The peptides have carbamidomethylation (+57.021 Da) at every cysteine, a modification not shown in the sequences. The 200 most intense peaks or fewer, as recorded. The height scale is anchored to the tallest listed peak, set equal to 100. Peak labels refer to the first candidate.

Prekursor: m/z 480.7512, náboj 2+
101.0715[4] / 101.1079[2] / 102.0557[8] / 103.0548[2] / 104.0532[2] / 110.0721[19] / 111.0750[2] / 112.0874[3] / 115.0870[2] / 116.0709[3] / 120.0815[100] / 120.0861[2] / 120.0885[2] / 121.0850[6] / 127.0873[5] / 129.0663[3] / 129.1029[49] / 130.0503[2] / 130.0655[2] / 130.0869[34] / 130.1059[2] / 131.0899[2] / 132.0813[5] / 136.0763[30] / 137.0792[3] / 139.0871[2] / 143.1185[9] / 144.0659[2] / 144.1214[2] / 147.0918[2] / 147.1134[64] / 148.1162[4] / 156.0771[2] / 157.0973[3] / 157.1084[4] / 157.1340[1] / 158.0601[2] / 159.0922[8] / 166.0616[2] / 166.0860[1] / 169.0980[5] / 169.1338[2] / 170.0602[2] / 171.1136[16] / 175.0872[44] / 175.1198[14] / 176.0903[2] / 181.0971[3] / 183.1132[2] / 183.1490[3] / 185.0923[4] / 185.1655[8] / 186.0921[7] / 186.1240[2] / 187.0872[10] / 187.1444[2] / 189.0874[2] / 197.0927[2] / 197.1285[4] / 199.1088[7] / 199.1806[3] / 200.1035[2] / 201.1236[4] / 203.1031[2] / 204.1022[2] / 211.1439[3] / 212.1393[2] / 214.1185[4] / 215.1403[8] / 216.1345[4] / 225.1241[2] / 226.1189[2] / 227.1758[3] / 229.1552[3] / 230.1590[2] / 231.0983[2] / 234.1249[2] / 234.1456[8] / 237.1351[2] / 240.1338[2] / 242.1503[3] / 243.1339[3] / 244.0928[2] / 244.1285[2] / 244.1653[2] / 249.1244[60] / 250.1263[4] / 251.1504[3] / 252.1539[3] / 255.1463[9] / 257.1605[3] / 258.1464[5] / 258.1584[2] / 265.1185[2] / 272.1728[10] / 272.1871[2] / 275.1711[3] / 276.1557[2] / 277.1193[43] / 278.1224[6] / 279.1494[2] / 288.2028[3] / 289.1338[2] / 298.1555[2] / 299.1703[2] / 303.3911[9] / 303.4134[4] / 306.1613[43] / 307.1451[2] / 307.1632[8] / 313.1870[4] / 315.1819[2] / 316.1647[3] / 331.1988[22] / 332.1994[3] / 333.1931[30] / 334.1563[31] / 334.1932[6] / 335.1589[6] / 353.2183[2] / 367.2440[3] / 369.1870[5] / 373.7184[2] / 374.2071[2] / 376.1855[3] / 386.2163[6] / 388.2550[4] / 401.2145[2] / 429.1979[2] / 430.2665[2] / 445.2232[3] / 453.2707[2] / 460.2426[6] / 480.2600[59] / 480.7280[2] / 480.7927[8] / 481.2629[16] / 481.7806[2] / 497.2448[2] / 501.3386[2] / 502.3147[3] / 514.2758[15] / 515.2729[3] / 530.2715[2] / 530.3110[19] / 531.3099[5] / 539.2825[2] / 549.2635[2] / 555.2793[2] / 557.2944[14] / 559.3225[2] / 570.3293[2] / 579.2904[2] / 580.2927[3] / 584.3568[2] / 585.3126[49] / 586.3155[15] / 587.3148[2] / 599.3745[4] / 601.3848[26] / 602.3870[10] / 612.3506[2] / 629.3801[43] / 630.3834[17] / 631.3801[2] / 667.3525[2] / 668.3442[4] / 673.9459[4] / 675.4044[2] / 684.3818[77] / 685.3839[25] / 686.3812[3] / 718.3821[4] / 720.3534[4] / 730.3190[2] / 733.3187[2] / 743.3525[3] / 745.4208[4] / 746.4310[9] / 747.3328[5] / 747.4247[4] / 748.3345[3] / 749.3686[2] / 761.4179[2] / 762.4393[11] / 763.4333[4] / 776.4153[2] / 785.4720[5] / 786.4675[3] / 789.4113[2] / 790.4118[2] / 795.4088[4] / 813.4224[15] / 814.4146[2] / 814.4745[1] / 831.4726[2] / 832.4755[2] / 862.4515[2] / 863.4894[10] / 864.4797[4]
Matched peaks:
101.0715 → Q immonium
102.0557 → E immonium
112.0874 → R-NH3 immonium
120.0815 → F immonium
121.0850 → F immonium iso1
157.1084 → y1-H2O
175.1198 → y1
249.1244 → a2
250.1263 → a2 iso1
255.1463 → y2-NH3
272.1728 → y2
277.1193 → b2
278.1224 → b2 iso1
299.1703 → internal VAQ
369.1870 → y3-NH3
376.1855 → b3
386.2163 → y3
497.2448 → y4-NH3
514.2758 → y4
585.3126 → y5
586.3155 → y5 iso1
587.3148 → y5 iso2
667.3525 → y6-NH3
684.3818 → y6
685.3839 → y6 iso1
686.3812 → y6 iso2
795.4088 → y7-H2O
813.4224 → y7
Best candidate: FEVAQNPR (prob. 99%)
Mods: none | Bond coverage: 7 of 7 | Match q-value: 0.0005 | Protein match: Transcription termination factor, mitochondrial (mTTF, Q9V3F3) | Protein's organism: Drosophila melanogaster

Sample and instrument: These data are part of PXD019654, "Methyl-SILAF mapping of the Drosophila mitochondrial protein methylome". The origin of the sample is Drosophila melanogaster. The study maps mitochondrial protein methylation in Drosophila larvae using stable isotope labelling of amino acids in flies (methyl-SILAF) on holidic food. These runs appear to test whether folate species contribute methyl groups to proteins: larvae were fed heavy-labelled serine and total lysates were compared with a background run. The digestion used trypsin. Fragmentation | HCD.